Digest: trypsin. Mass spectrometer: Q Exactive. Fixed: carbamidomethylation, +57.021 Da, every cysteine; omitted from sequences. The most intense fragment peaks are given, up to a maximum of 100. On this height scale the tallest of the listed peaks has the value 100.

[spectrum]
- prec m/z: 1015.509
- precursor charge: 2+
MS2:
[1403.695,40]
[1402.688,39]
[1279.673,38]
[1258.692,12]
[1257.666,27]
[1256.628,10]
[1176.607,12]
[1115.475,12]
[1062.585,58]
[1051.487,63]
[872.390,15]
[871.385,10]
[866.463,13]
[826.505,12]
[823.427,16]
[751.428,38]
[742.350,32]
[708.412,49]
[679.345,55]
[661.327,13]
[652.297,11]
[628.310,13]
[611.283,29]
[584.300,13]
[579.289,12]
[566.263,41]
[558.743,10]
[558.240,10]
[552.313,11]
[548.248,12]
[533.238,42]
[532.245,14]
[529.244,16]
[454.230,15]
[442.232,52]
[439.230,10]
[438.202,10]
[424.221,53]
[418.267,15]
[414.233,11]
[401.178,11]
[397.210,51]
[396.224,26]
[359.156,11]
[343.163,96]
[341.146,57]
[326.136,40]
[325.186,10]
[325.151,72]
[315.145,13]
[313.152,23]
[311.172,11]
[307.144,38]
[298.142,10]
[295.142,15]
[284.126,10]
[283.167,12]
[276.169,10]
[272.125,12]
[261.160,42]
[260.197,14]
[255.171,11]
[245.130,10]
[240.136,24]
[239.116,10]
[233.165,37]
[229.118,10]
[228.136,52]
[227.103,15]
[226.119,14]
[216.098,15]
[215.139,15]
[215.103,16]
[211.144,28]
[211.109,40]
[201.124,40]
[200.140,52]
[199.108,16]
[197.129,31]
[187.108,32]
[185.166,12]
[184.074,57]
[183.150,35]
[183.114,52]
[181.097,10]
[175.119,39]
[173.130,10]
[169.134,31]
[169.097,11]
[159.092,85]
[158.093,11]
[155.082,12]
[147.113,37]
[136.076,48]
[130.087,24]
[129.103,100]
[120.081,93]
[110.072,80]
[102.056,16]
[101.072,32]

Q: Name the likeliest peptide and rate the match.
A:
* QVDVWPENPVDGYISAIK: 0.90

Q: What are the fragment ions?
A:
m/z 101.072: a1
m/z 102.056: immonium E
m/z 129.103: y1-H2O
m/z 130.087: y1-NH3
m/z 136.076: immonium Y
m/z 147.113: y1
m/z 159.092: immonium W
m/z 200.140: a2
m/z 211.109: b2-NH3
m/z 228.136: b2
m/z 260.197: y2
m/z 272.125: internal VDG
m/z 311.172: internal NPV
m/z 325.151: b3-H2O
m/z 326.136: b3-NH3
m/z 341.146: internal PEN
m/z 343.163: b3
m/z 414.233: a4
m/z 418.267: y4
m/z 424.221: b4-H2O
m/z 438.202: internal PENP
m/z 442.232: b4
m/z 532.245: internal PVDGY
m/z 611.283: b5-NH3
m/z 628.310: b5
m/z 652.297: internal PENPVD
m/z 866.463: y8
m/z 1062.585: y10

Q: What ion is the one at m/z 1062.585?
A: The ion y10 accounts for m/z 1062.585: the last 10 residues (PVDGYISAIK), charge 1+.

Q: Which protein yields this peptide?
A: Ribosomal RNA-processing protein 8 (NCU05293, Q7S905), residues 231 to 248.

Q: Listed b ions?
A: b2, b3, b4 and b5.